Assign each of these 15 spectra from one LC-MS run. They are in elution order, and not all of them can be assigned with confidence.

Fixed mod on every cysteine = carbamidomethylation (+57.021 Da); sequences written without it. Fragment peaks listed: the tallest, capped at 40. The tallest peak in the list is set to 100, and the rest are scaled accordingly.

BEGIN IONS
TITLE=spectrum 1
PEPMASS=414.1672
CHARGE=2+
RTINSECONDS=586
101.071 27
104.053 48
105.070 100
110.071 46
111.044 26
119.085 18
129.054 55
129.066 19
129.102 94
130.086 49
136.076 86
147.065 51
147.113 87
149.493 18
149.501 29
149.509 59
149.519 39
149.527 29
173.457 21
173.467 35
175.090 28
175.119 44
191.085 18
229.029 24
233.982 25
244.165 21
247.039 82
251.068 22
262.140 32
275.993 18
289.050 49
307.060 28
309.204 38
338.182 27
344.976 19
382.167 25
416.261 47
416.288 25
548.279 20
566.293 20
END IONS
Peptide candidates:
- M[+15.9949]ATDMDK [0.25]
- MATDM[+15.9949]DK [0.10]
Localization is not certain.
Labelled peaks (top candidate): 147.113 [y1]; 262.140 [y2]; 129.102 [y1-H2O]; 130.086 [y1-NH3]; 191.085 [a2]; 382.167 [precursor-CH4SO^2+]; 104.053 [immonium M]

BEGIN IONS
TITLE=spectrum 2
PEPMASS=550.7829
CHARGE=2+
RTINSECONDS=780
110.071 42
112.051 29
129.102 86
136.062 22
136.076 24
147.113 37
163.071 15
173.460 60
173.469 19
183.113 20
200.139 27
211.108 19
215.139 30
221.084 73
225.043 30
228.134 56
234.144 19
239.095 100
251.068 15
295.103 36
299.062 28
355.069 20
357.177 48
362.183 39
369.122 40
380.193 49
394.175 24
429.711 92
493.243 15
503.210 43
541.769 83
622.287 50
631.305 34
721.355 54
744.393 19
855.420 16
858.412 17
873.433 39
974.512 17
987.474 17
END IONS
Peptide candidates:
- LNELKPNEGS [0.99]
Matched intensity: 22%
Cleavages seen: 6 of 9
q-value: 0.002
Specificity: one end was not made by the enzyme
Labelled peaks: 163.071 [y2]; 503.210 [y5]; 631.305 [y6]; 744.393 [y7]; 873.433 [y8]; 987.474 [y9]; 228.134 [b2]; 357.177 [b3]; 855.420 [y8-H2O]; 211.108 [b2-NH3]; 200.139 [a2]

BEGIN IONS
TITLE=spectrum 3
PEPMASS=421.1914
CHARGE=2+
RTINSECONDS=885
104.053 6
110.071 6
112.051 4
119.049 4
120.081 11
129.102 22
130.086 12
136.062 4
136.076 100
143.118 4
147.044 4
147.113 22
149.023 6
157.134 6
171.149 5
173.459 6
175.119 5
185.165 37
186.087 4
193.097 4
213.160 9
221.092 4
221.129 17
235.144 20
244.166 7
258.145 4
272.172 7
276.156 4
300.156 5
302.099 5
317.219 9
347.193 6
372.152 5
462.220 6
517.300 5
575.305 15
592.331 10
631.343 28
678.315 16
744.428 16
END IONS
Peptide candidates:
- YGEDMVK [0.35]
Labelled peaks: 147.113 [y1]; 678.315 [y6]; 221.092 [b2]; 129.102 [y1-H2O]; 130.086 [y1-NH3]; 193.097 [a2]; 302.099 [int GED]; 104.053 [immonium M]; 136.076 [immonium Y]

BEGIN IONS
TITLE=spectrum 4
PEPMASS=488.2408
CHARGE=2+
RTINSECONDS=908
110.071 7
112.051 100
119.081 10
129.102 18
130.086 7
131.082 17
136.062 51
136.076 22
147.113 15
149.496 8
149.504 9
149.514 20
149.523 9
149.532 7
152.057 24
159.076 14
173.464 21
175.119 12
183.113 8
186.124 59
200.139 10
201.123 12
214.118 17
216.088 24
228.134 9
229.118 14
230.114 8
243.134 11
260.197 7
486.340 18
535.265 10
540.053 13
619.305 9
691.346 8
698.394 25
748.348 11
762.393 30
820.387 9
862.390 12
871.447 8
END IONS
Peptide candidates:
- LNEDELSR [0.25]
- LNEDEISR [0.25]
- LDQELDSR [0.25]
- LNDEDKNK [0.05]
Labelled peaks (top candidate): 175.119 [y1]; 619.305 [y5]; 748.348 [y6]; 862.390 [y7]; 228.134 [b2]; 200.139 [a2]

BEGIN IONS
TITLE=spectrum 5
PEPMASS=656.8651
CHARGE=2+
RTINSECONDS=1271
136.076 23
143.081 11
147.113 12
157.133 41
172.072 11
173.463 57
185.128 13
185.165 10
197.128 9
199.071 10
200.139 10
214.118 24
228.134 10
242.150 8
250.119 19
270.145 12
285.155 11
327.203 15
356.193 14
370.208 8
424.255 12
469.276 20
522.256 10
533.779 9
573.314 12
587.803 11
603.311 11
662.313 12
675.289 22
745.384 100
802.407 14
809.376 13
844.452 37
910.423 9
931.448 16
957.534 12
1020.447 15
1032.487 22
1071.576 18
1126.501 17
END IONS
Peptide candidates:
- AAVNIVPNSTGAAK [0.90]
Matched intensity: 39%
Cleavages seen: 6 of 13
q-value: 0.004
Specificity: one end was not made by the enzyme
Labelled peaks: 147.113 [y1]; 745.384 [y8]; 844.452 [y9]; 957.534 [y10]; 1071.576 [y11]; 143.081 [b2]; 242.150 [b3]; 356.193 [b4]; 469.276 [b5]; 200.139 [y2-H2O]; 285.155 [int AVN]; 327.203 [int VNI]; 424.255 [int NIVP]

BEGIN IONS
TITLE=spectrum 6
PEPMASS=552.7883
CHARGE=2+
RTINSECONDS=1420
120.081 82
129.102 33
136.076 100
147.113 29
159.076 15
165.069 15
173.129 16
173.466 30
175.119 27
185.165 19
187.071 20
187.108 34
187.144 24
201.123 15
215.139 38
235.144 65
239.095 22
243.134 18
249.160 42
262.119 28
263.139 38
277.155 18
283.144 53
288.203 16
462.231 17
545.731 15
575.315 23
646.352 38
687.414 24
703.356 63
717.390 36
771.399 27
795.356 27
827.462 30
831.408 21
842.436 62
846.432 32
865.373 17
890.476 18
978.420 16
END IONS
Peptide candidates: unassigned

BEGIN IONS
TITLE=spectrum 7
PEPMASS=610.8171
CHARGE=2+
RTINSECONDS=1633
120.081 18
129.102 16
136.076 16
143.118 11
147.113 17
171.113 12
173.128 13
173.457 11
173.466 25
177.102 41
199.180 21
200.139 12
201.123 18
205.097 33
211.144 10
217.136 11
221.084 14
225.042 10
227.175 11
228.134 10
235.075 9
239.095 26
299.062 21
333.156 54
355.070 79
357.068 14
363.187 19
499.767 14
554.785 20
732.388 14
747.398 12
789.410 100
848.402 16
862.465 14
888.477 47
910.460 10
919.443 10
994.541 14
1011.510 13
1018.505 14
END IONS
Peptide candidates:
- LSGLDVTEGEAK at M+2 [0.30]
- ISGLDVTEGEAK at M+2 [0.30]
These differ only by I and L, which have the same mass.
Labelled peaks (top candidate): 147.113 [y1]; 848.402 [y8]; 1018.505 [y10]; 201.123 [b2]; 129.102 [y1-H2O]; 200.139 [y2-H2O]; 173.128 [a2]

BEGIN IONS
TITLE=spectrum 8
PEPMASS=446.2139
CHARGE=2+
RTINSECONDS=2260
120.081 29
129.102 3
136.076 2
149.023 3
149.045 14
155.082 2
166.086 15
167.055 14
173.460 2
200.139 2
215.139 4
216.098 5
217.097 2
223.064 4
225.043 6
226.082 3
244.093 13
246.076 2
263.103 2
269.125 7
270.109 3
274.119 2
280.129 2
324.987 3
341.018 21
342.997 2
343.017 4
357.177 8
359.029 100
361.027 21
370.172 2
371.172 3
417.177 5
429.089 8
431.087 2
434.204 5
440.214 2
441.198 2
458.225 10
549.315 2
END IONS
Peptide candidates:
- NEITPGNF [0.99]
Matched intensity: 32%
Cleavages seen: 5 of 7
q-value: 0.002
Specificity: one end was not made by the enzyme
Labelled peaks: 166.086 [y1]; 280.129 [y2]; 434.204 [y4]; 244.093 [b2]; 357.177 [b3]; 458.225 [b4]; 263.103 [y2-NH3]; 417.177 [y4-NH3]; 226.082 [b2-H2O]; 440.214 [b4-H2O]; 441.198 [b4-NH3]; 216.098 [a2]; 269.125 [int PGN]; 370.172 [int TPGN]; 120.081 [immonium F]

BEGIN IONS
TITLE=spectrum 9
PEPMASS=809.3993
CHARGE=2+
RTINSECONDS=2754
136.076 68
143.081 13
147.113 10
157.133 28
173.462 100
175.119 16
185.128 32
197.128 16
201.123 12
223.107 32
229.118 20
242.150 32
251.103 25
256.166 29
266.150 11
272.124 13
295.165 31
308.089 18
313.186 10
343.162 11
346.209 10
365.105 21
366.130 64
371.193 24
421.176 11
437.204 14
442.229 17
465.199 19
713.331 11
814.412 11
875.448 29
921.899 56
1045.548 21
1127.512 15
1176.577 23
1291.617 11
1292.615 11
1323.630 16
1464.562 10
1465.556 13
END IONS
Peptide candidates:
- AAVEAAYEHQGPVYL [0.85]
Matched intensity: 27%
Cleavages seen: 6 of 14
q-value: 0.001
Specificity: one end was not made by the enzyme
Labelled peaks: 295.165 [y2]; 1176.577 [y10]; 143.081 [b2]; 242.150 [b3]; 371.193 [b4]; 442.229 [b5]; 1127.512 [b11]; 1323.630 [b13]; 272.124 [int EAA]; 136.076 [immonium Y]

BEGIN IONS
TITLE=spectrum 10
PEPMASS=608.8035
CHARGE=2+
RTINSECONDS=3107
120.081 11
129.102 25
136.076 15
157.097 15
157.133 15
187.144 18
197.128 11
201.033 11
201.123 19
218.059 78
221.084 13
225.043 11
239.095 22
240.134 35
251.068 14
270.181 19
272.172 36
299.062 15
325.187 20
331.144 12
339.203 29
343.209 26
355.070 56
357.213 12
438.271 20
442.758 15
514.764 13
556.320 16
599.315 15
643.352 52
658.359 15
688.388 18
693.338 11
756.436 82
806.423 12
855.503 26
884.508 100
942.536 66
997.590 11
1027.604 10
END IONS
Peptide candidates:
- TSPFAFTGNKF [0.60]
Labelled peaks: 514.764 [y9^2+]; 120.081 [immonium F]

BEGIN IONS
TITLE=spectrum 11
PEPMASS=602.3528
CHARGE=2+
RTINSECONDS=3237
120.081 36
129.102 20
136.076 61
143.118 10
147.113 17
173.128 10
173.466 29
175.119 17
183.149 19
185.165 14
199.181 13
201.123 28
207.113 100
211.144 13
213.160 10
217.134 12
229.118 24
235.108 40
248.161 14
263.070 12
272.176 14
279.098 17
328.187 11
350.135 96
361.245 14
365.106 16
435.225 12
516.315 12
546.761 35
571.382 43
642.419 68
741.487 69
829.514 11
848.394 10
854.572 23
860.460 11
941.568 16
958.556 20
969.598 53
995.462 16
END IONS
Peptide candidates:
- AYDLVAPILTK [0.99]
Matched intensity: 71%
Cleavages seen: 8 of 10
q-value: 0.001
Specificity: one end was not made by the enzyme
Labelled peaks: 147.113 [y1]; 248.161 [y2]; 361.245 [y3]; 571.382 [y5]; 642.419 [y6]; 741.487 [y7]; 854.572 [y8]; 969.598 [y9]; 235.108 [b2]; 350.135 [b3]; 129.102 [y1-H2O]; 207.113 [a2]; 183.149 [int PI-CO]; 185.165 [int LV-CO]; 201.123 [int DL-CO]; 211.144 [int PI]; 213.160 [int LV]; 229.118 [int DL]; 279.098 [int YD]; 328.187 [int DLV]; 136.076 [immonium Y]

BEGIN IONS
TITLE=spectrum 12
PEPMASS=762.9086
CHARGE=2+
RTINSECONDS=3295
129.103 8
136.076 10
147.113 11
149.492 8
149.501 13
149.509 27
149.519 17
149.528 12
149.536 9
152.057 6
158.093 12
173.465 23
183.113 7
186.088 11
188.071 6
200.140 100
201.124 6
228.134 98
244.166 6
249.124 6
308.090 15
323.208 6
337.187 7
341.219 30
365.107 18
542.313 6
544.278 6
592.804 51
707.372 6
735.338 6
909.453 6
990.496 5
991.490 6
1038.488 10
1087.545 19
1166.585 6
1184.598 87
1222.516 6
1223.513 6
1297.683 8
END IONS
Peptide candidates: no confident match

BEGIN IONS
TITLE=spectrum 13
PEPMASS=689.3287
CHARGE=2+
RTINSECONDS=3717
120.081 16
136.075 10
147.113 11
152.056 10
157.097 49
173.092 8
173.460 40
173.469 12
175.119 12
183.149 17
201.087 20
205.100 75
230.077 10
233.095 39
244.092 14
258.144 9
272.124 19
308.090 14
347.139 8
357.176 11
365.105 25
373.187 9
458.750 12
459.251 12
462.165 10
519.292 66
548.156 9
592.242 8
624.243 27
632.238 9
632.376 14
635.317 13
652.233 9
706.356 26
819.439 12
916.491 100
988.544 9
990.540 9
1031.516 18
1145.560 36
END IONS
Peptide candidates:
- TMNDPIADMLTR [0.99]
Matched intensity: 46%
Cleavages seen: 7 of 11
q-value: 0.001
Labelled peaks: 175.119 [y1]; 635.317 [y5]; 706.356 [y6]; 819.439 [y7]; 916.491 [y8]; 458.750 [y8^2+]; 1031.516 [y9]; 1145.560 [y10]; 233.095 [b2]; 347.139 [b3]; 462.165 [b4]; 205.100 [a2]; 230.077 [int ND]; 459.251 [y8^2+ isotope]

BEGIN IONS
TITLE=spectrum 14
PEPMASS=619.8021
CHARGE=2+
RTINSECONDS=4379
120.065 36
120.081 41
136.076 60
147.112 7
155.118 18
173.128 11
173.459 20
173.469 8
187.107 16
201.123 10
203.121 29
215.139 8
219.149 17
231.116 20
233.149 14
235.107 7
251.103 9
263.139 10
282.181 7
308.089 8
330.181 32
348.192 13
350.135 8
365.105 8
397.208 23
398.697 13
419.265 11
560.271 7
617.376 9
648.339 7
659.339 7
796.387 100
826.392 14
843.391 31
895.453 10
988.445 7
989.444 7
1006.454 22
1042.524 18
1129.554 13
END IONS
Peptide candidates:
- VMTDPIADYLT [0.85]
Matched intensity: 39%
Cleavages seen: 4 of 10
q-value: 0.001
Specificity: one end was not made by the enzyme
Labelled peaks: 120.065 [y1]; 233.149 [y2]; 231.116 [b2]; 843.391 [b8]; 1006.454 [b9]; 215.139 [y2-H2O]; 988.445 [b9-H2O]; 203.121 [a2]; 282.181 [int PIA]; 350.135 [int ADY]; 397.208 [int DPIA]; 560.271 [int PIADY]; 136.076 [immonium Y]; 989.444 [b9-H2O isotope]

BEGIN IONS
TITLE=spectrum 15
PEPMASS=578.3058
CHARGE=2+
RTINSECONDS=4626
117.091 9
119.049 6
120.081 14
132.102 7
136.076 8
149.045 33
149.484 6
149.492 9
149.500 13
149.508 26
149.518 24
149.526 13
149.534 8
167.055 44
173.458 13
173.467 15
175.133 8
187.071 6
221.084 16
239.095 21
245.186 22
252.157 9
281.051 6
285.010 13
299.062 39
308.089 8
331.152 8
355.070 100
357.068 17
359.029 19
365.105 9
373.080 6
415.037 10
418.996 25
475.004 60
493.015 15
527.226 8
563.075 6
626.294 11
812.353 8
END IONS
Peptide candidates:
- ADPEWNVVLL [0.70]
Labelled peaks: 132.102 [y1]; 245.186 [y2]; 187.071 [b2]; 812.353 [b7]

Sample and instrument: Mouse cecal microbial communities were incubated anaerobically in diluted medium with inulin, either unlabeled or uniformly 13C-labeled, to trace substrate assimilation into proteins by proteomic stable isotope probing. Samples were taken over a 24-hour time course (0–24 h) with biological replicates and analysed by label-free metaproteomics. Protein digestion was performed with trypsin. Acquisition details: instrument Orbitrap Fusion, fragmentation HCD.